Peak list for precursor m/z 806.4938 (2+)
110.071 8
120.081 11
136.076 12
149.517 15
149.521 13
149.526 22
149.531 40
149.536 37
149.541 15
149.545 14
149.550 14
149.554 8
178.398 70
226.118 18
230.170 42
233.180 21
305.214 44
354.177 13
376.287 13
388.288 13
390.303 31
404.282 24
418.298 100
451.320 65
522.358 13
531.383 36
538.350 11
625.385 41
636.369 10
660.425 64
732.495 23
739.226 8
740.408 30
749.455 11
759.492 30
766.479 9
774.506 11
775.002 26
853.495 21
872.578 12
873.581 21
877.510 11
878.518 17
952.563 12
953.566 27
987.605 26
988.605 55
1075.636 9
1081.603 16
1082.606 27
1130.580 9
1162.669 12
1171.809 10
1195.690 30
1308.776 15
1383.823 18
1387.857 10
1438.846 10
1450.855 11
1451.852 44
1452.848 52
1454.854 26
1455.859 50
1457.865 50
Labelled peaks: 451.320 -> y1 +K(+304.21) | 538.350 -> y2 +S | 625.385 -> y3 +S | 740.408 -> y4 +D | 853.495 -> y5 +I | 952.563 -> y6 +V | 1081.603 -> y7 +E | 418.298 -> b1 +(+304.21)-L | 531.383 -> b2 +I | 660.425 -> b3 +E | 759.492 -> b4 +V | 872.578 -> b5 +I | 987.605 -> b6 +D | 390.303 -> a1 | 305.214 -> cleaved tag
Proposed peptide: (+304.21)-LIEVIDSSK(+304.21) - 99%
Modified residues: a TMTpro tag on the N-terminus and a TMTpro tag on K9 | Elemental formula: C60[13C]14H128N12[15N]4O22 | Theoretical neutral mass: 1610.9740 Da | Matched intensity: 34% | Bond coverage: 8 of 8 | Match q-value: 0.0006 | From protein: Vacuolar protein sorting-associated protein 74 (VPS74, Q06385) | Residues: 127-135 | Order not fixed by the main ion series: none

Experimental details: The sample originates from Saccharomyces cerevisiae. The study profiles proteome and phosphoproteome changes during S-phase progression and mitotic arrest in budding yeast. Triplicate cultures were synchronized in G1 with alpha factor and released into fresh medium (harvested at 30 and 40 min, early and late S-phase) or into nocodazole (harvested at 90 min, mitotic arrest). Samples were multiplexed with TMT isobaric tags. Recorded for this sample: strain: W303; material: cells; genotype: wild type; medium: YEPD (yeast extract, peptone, glucose); method: TMT isobaric labelling. The enzyme used for digestion was trypsin. Peptide fragmentation: HCD.